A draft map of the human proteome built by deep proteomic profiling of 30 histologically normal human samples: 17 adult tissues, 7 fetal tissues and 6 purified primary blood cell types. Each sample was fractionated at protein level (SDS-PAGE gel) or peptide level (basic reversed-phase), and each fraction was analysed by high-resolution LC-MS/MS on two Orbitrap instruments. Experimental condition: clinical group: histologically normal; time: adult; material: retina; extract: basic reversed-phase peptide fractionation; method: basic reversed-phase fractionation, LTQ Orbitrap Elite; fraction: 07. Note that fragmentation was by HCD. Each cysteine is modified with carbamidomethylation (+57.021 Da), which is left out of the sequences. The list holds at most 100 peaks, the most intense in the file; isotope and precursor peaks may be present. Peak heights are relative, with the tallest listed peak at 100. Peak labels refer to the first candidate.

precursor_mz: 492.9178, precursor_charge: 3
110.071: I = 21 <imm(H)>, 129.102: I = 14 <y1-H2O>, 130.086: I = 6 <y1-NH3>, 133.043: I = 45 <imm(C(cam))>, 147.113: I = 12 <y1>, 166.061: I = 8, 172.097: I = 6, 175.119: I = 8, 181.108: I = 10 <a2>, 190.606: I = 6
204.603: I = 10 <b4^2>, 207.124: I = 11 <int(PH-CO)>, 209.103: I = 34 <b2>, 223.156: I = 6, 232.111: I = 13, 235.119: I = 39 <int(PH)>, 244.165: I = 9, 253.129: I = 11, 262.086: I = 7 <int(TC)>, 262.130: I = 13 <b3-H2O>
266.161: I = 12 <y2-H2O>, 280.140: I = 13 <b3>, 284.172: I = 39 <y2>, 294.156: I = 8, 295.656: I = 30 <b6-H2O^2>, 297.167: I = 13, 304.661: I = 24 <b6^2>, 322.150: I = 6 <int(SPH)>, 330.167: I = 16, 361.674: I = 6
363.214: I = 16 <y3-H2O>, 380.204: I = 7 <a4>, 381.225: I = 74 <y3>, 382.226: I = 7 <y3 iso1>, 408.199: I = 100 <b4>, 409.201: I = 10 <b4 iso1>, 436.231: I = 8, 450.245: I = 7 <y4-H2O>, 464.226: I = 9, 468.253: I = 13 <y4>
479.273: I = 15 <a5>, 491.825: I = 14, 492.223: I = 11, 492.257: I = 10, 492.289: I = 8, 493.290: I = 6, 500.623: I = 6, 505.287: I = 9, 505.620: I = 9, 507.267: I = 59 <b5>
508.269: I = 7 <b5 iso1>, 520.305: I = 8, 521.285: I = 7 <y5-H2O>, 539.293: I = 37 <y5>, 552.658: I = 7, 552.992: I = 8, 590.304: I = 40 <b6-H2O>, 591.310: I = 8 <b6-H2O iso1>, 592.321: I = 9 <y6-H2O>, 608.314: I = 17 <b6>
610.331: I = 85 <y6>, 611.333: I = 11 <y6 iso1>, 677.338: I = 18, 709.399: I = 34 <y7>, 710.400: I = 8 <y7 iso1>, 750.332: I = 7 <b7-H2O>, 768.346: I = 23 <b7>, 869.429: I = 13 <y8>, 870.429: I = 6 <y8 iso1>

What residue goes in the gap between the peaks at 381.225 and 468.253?
The observed gap, 87.028, agrees with the residue mass of serine (S), 87.032.

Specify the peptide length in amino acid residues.
It contains 14 residues.

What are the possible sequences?
HAAQVTCVAASPHK 99%